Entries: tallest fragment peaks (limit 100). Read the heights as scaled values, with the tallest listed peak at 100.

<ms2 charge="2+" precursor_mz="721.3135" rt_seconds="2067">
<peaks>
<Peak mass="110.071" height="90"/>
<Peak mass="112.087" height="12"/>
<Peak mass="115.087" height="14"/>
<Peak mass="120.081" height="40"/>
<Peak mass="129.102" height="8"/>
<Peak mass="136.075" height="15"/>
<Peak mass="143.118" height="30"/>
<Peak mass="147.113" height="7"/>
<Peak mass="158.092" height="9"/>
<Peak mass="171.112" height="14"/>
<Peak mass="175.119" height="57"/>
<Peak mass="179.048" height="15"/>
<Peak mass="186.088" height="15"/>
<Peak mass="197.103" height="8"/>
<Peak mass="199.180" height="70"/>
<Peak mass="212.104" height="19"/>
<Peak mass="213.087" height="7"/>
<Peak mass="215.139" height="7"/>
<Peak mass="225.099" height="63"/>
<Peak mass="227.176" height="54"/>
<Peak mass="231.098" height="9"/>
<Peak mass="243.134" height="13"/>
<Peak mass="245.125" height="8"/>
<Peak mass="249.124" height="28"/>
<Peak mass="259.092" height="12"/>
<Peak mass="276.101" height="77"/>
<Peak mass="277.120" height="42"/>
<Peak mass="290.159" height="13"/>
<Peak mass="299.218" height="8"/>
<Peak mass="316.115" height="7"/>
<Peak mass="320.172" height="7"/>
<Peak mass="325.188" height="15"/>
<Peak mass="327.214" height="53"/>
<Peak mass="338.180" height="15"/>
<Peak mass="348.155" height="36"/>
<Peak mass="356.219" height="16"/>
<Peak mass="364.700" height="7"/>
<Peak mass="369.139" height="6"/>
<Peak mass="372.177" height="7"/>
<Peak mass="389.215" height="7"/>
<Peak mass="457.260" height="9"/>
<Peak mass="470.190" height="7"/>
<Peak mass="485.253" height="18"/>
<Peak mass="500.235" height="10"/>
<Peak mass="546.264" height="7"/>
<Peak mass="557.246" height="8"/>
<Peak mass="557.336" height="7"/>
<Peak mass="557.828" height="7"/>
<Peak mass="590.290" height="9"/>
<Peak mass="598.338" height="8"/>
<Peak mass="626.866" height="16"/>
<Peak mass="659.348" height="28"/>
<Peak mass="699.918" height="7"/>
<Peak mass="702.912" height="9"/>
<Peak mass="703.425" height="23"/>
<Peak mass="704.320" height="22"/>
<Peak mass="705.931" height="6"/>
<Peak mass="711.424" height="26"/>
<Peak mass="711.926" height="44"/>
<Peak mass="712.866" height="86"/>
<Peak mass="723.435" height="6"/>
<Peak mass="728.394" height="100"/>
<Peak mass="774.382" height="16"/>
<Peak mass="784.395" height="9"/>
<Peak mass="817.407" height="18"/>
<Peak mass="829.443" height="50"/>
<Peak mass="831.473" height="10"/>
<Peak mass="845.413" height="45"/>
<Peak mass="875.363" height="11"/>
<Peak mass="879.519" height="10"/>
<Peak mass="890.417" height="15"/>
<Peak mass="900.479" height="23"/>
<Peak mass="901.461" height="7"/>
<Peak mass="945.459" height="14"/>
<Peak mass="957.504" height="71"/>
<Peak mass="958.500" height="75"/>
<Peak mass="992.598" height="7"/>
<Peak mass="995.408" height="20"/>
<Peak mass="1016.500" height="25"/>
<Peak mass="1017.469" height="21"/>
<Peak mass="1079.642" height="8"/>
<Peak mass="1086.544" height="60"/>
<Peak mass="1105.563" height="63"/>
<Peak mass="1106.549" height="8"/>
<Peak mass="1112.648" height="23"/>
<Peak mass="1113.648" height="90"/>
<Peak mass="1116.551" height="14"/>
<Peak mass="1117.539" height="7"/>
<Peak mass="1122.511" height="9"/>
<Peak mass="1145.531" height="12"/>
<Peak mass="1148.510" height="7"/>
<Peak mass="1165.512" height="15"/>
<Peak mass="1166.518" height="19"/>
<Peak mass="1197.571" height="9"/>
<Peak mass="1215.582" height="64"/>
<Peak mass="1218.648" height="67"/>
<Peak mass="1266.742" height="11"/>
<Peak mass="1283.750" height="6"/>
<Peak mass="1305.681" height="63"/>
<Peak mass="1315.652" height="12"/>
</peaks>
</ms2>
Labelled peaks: 110.071 -> imm H; 276.101 -> y2; 277.120 -> b2; 120.081 -> imm F; 348.155 -> b3; 249.124 -> a2; 995.408 -> y8; 1166.518 -> b10; 1165.512 -> y10; 179.048 -> y1; 136.075 -> imm Y; 1148.510 -> b10-H2O
Best match: FEAVYGNHFTPC(+57.02), 60% / other, 40%

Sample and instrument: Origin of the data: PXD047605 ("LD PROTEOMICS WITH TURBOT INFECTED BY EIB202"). The specimen is from Scophthalmus maximus. Sample details: material: liver lipid droplets; time: 48 hours post-injection; treatment: PBS injection (control). The protease here was trypsin. MS/MS on Q Exactive HF, fragmentation by HCD.